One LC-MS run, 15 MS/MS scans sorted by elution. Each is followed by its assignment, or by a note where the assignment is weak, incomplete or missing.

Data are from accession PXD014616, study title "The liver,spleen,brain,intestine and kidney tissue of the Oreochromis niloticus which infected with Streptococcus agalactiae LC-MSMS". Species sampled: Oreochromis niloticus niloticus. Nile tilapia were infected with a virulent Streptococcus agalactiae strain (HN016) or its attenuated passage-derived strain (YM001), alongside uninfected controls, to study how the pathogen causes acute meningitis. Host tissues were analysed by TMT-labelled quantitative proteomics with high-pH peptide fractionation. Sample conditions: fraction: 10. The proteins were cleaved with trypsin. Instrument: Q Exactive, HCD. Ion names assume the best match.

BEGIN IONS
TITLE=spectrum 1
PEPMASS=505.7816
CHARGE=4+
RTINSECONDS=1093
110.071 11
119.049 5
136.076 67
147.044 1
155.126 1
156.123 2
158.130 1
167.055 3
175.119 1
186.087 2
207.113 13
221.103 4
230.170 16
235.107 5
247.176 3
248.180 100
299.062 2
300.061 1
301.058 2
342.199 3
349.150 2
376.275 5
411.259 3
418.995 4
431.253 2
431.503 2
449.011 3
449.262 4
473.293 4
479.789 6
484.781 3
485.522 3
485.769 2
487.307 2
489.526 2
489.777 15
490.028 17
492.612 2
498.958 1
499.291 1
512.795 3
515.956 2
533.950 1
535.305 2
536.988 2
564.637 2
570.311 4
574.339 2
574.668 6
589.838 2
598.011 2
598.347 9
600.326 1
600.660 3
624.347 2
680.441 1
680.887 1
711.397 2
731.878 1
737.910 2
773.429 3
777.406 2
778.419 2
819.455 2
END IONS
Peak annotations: no assignments
Best hit: unidentified

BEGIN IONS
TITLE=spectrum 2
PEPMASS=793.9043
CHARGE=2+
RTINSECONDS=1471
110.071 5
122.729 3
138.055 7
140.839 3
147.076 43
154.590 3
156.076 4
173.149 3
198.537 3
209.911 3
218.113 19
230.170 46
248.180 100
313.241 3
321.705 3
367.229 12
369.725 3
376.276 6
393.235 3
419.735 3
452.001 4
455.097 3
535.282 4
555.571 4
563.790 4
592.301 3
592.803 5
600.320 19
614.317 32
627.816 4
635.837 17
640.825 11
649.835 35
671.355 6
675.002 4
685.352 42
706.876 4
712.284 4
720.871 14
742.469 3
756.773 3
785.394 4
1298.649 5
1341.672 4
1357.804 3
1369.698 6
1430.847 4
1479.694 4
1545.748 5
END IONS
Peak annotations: no assignments
Best hit: not identified

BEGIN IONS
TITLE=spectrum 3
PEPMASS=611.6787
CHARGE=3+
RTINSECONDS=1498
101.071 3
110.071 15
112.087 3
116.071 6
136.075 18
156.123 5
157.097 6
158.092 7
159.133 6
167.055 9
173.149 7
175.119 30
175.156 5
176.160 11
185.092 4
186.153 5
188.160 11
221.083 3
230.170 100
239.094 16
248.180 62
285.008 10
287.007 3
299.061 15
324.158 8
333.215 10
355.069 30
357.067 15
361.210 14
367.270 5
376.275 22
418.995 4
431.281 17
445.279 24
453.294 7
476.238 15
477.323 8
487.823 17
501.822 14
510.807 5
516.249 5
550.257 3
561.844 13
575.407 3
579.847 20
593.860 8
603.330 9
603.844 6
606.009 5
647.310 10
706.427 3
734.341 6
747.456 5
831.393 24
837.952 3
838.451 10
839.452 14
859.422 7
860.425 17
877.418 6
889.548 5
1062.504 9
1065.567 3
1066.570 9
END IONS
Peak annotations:
y1 +R	175.119
y6	550.257
y7 +P	647.310
y7^2	324.158
y8 +S	734.341
y9 +P	831.393
b5	889.548
b5^2	445.279
b6^2 +L	501.822
b8^2 +PS	593.860
y1-NH3	158.092
Imm-R-NH3	112.087
cleaved tag	230.170
Best hit: (+229.16)-K(+229.16)GSGTLPSPSGSGSR [probable]

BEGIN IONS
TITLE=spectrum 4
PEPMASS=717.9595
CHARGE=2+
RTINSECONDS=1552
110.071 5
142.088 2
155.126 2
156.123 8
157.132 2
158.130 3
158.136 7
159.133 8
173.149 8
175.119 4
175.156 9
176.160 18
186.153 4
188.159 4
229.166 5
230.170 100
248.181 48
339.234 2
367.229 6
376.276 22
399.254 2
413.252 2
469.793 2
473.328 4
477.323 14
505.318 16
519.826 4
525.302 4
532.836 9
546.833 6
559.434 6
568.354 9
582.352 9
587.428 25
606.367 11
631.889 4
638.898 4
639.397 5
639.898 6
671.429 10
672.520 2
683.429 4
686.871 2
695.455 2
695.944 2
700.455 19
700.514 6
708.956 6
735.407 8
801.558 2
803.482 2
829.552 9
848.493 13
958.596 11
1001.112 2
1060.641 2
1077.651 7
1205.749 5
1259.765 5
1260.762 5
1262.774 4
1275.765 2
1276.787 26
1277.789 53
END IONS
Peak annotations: no assignments
Best hit: no confident match

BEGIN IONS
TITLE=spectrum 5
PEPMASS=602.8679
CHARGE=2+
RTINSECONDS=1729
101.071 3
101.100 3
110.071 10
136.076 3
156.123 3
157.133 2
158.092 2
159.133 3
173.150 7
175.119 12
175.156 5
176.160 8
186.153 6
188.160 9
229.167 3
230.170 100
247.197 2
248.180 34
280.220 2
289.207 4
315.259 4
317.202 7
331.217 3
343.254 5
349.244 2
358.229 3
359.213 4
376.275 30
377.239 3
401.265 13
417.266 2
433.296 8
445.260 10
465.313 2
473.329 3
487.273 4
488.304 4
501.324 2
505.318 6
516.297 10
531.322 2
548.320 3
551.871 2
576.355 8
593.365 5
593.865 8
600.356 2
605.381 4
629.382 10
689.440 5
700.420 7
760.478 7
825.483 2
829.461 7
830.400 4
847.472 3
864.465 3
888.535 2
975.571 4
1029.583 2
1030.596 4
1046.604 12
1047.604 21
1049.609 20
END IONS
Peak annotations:
y1 +K(+229.16)	376.275
y2 +E	505.318
y3 +A	576.355
y4 +L	689.440
y5 +A	760.478
y6 +Q	888.535
b1 +(+229.16)-S	317.202
b2 +Q	445.260
b3 +A	516.297
b4 +L	629.382
b5 +A	700.420
b6 +E	829.461
a1	289.207
a2	417.266
a3	488.304
precursor-H2O^2	593.865
Imm-Q	101.071
cleaved tag	230.170
Best hit: (+229.16)-SQALAEK(+229.16) [probable]

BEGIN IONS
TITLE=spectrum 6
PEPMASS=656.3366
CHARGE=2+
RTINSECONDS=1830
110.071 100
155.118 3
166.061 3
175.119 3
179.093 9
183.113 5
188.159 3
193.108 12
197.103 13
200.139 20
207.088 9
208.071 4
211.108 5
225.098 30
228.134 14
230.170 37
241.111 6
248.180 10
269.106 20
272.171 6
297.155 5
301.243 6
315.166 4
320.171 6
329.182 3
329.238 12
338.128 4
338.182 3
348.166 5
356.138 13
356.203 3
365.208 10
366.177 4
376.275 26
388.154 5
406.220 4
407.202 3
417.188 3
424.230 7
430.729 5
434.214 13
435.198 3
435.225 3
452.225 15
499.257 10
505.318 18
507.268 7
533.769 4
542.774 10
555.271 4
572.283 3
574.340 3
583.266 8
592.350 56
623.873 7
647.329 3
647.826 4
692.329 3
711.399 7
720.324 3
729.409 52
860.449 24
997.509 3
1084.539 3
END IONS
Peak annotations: no assignments
Best hit: no peptide assigned

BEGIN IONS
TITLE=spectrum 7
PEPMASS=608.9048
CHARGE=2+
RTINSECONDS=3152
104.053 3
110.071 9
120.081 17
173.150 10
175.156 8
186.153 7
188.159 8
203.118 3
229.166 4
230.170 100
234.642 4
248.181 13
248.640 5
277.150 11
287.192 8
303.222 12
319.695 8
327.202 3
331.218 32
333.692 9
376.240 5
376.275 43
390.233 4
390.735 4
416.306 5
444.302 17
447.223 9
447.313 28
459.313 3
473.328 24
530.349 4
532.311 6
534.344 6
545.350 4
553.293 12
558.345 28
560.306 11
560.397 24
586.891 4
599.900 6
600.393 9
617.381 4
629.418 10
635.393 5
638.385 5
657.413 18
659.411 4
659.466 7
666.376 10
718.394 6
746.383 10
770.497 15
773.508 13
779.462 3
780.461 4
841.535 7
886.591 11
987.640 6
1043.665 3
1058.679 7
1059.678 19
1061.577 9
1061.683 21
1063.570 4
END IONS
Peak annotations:
y1 +K(+229.16)	376.275
y2 +A	447.313
y3 +L	560.397
y4 +V	659.466
y5 +N	773.508
y6 +L	886.591
b1 +(+229.16)-T	331.218
b2 +L	444.302
b3 +N	558.345
b4 +V	657.413
b5 +L	770.497
b6 +A	841.535
a1	303.222
a2	416.306
a3	530.349
a4	629.418
precursor-H2O^2	599.900
precursor-NH3^2	600.393
internal-LNV	327.202
cleaved tag	230.170
Best hit: (+229.16)-TLNVLAK(+229.16) [probable]

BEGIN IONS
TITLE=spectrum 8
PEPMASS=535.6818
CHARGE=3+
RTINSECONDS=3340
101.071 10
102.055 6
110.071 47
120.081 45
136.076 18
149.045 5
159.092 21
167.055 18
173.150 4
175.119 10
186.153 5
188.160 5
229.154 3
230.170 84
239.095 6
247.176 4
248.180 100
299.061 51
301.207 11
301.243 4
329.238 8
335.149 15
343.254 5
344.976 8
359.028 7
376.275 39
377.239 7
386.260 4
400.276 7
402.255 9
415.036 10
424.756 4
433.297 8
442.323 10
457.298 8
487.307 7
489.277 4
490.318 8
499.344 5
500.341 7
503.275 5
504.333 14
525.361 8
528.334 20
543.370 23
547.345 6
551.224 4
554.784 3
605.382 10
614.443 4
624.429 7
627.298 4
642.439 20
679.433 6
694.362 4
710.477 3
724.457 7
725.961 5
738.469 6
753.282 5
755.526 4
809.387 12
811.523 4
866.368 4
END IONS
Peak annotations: no assignments
Best hit: no peptide assigned

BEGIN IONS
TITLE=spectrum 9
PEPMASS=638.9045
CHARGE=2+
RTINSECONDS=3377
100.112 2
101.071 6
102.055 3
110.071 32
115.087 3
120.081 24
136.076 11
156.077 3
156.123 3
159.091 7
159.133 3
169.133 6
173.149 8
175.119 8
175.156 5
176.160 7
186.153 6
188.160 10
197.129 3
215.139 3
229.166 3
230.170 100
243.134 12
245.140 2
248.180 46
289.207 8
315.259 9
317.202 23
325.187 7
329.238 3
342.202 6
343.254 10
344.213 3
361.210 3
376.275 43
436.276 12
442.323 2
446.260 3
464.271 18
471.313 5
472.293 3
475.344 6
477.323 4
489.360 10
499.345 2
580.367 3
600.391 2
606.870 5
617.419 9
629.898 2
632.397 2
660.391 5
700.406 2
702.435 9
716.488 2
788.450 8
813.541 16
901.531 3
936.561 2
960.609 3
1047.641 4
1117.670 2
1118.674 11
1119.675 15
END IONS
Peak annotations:
y1 +K(+229.16)	376.275
y2 +I	489.360
y3 +Q	617.419
y4 +V	716.488
y5 +P	813.541
y6 +F	960.609
b1 +(+229.16)-S	317.202
b2 +F	464.271
b4 +PV	660.391
b5 +Q	788.450
b6 +I	901.531
y3-NH3	600.391
y6-NH3^2	472.293
b2-H2O	446.260
a1	289.207
a2	436.276
a4	632.397
precursor-H2O^2	629.898
internal-PVQ	325.187
Imm-Q	101.071
Imm-F	120.081
cleaved tag	230.170
Best hit: (+229.16)-SFPVQIK(+229.16) [uncertain] or (+229.16)-SFPQVIK(+229.16) [outside chance]
The order of two neighbouring residues is in doubt.

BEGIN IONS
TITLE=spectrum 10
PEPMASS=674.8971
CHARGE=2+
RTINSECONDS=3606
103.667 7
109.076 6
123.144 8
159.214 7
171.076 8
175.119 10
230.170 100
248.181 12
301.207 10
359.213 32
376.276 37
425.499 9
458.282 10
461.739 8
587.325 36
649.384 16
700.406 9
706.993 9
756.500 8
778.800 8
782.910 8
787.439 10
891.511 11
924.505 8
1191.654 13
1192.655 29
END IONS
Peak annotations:
y1 +K(+229.16)	376.276
y3 +SW	649.384
y5 +EL	891.511
b1 +(+229.16)-E	359.213
b2 +V	458.282
b3 +E	587.325
b4 +L	700.406
b5 +S	787.439
cleaved tag	230.170
Best hit: (+229.16)-EVELSWK(+229.16) [probable]

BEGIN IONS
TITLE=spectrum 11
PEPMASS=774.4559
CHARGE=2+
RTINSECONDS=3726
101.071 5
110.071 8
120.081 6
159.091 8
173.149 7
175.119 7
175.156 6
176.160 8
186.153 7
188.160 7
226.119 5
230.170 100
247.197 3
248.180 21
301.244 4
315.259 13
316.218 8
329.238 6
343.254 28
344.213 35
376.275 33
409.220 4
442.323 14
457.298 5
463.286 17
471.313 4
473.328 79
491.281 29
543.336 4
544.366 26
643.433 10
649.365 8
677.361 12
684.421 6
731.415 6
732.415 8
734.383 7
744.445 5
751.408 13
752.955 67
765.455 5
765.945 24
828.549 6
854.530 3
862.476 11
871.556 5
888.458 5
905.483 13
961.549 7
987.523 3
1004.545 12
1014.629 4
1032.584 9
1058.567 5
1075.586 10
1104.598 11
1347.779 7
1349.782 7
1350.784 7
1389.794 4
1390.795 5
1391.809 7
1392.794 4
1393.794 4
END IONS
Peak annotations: no assignments
Best hit: unidentified

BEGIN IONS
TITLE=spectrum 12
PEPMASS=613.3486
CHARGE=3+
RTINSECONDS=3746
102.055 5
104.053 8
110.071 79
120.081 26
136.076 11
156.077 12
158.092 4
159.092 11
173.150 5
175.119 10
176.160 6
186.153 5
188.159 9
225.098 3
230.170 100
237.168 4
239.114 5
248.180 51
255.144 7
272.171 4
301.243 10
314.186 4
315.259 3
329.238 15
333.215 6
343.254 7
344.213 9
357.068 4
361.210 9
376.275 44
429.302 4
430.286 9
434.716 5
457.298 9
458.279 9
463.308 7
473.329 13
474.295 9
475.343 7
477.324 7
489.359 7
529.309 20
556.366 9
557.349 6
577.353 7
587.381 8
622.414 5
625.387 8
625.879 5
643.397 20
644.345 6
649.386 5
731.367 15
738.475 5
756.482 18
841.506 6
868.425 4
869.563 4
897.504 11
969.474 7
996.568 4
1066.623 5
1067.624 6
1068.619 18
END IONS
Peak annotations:
y1 +R	175.119
y2 +P	272.171
y5 +GVT	529.309
y7 +SD	731.367
y8 +H	868.425
y8^2	434.716
y9 +T	969.474
b1 +(+229.16)-N	344.213
b2 +I	457.298
b3 +V	556.366
b4 +S	643.397
b5 +L	756.482
b6 +I	869.563
y1-NH3	158.092
y2-NH3	255.144
b4-H2O	625.387
b5-H2O	738.475
a2	429.302
Imm-H	110.071
cleaved tag	230.170
Best hit: (+229.16)-NIVSLITHSDGVTPR [secure]

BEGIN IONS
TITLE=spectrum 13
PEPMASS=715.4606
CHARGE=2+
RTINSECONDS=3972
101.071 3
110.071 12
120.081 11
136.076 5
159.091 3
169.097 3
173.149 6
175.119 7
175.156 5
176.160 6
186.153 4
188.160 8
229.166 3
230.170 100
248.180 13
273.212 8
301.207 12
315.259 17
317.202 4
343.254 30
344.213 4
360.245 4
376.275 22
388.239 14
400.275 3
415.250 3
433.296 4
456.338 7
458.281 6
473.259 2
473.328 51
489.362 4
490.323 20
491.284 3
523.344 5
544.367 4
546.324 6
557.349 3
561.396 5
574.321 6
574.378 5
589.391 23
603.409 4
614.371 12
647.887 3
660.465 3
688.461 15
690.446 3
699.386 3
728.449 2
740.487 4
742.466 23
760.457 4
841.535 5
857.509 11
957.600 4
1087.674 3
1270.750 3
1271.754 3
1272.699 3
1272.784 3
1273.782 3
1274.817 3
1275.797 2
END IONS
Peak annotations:
y1 +K(+229.16)	376.275
y2 +P	473.328
y3 +T	574.378
y5 +PA	742.466
y6 +V	841.535
y8 +FV	1087.674
b1 +(+229.16)-L	343.254
b2 +F	490.323
b3 +V	589.391
b4 +V	688.461
b7 +PAT	957.600
y3-NH3	557.349
a1	315.259
a3	561.396
a4	660.465
internal-PA	169.097
Imm-F	120.081
cleaved tag	230.170
Best hit: (+229.16)-LFVVPATPK(+229.16) [probable]

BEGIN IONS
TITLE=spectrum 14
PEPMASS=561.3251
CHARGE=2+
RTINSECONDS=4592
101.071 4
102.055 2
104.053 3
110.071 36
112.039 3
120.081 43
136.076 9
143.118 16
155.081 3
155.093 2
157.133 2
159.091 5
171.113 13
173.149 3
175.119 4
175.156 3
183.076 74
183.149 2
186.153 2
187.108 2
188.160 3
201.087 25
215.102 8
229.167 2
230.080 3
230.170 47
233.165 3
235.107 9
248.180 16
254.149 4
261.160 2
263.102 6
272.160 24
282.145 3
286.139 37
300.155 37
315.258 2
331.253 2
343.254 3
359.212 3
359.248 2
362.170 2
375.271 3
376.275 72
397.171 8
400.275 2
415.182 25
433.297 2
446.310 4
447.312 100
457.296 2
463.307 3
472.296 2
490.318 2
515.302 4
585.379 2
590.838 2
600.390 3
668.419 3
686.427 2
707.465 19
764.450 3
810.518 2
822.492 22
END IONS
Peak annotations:
y1 +K(+229.16)	376.275
y2 +A	447.312
y4 +FL	707.465
y5 +D	822.492
b2 +(+42.01)-SA	201.087
b3 +V	300.155
b4 +D	415.182
y1-NH3	359.248
b2-H2O	183.076
b3-H2O	282.145
b4-H2O	397.171
a1	102.055
a3	272.160
internal-AV-CO	143.118
internal-AV	171.113
internal-VD-CO	187.108
internal-VD	215.102
internal-FL-CO	233.165
internal-DF-CO	235.107
internal-FL	261.160
internal-DF	263.102
internal-AVD	286.139
internal-VDF	362.170
Imm-F	120.081
cleaved tag	230.170
Best hit: (+42.01)-SAVDFLAK(+229.16) [uncertain]

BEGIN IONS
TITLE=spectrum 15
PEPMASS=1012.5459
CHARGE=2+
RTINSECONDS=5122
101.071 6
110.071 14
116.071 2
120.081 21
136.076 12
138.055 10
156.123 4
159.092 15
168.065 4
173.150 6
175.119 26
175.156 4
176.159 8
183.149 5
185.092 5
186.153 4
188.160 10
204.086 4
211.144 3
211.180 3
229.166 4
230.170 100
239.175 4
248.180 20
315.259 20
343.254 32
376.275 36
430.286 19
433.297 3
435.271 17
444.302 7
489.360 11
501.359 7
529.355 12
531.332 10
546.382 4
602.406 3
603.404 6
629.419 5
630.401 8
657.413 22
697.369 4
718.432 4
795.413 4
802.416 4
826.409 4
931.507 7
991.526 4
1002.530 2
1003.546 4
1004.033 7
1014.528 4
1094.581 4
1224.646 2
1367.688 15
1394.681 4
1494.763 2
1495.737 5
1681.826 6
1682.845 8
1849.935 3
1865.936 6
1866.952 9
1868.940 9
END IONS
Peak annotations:
y1 +K(+229.16)	376.275
y2 +L	489.360
y9	1394.681
y12 +TSV	1681.826
b1 +(+229.16)-L	343.254
b2 +T	444.302
b3 +S	531.332
b4 +V	630.401
b6 +WD	931.507
a1	315.259
a4	602.406
precursor-NH3^2	1004.033
Imm-W	159.092
cleaved tag	230.170
Best hit: (+229.16)-LTSVWDNTMEELK(+229.16) [favoured]